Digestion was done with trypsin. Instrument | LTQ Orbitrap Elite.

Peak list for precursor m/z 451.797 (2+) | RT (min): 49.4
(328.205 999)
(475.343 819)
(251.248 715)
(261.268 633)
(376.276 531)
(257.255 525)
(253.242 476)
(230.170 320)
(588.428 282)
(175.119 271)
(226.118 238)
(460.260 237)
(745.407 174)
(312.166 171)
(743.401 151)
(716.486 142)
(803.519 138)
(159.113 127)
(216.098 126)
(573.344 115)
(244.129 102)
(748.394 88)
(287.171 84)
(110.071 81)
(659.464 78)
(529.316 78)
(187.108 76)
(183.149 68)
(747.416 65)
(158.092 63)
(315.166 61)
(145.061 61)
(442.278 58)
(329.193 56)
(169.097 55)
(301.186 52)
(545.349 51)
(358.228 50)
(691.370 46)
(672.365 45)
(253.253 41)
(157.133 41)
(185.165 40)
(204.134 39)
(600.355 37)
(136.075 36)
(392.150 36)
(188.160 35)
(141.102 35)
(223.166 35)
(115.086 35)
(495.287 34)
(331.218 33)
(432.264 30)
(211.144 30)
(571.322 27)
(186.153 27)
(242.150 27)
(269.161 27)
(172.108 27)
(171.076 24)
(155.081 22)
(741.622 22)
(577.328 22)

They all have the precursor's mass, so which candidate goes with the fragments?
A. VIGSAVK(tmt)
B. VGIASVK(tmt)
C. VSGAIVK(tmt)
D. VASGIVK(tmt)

C

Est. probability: 99%
Peak annotations: {"159.113": "a2", "169.097": "b2-H2O", "187.108": "b2", "216.098": "int. SGA", "226.118": "b3-H2O", "230.170": "cleaved tag", "242.150": "int. GAI", "244.129": "b3", "287.171": "a4", "315.166": "b4", "376.276": "y1", "475.343": "y2", "588.428": "y3", "659.464": "y4", "716.486": "y5", "803.519": "y6"}